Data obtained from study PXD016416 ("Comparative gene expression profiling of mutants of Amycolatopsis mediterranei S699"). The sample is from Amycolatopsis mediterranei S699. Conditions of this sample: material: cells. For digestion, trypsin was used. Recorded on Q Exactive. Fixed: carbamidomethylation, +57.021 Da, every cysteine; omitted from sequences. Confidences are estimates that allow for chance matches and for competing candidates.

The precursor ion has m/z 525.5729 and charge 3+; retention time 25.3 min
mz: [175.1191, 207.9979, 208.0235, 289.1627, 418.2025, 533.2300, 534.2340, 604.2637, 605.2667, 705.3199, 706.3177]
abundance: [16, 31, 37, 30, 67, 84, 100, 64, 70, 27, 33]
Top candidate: VAEHGTSSTTADEGGR
Confidence: high, 90%
Modifications: none
Molecular formula: C61H99N21O28
Monoisotopic mass: 1573.6968 Da
Precursor error: +0.0 ppm
Backbone bonds with an ion: 6 of 15
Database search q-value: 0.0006
From protein: Carboxypeptidase regulatory-like domain-containing protein (RAM_01545, A0A9R0U5R6)
Protein's organism: Amycolatopsis mediterranei
Labelled peaks: 175.1191 = y1 | 289.1627 = y3 | 418.2025 = y4 | 533.2300 = y5 | 604.2637 = y6 | 705.3199 = y7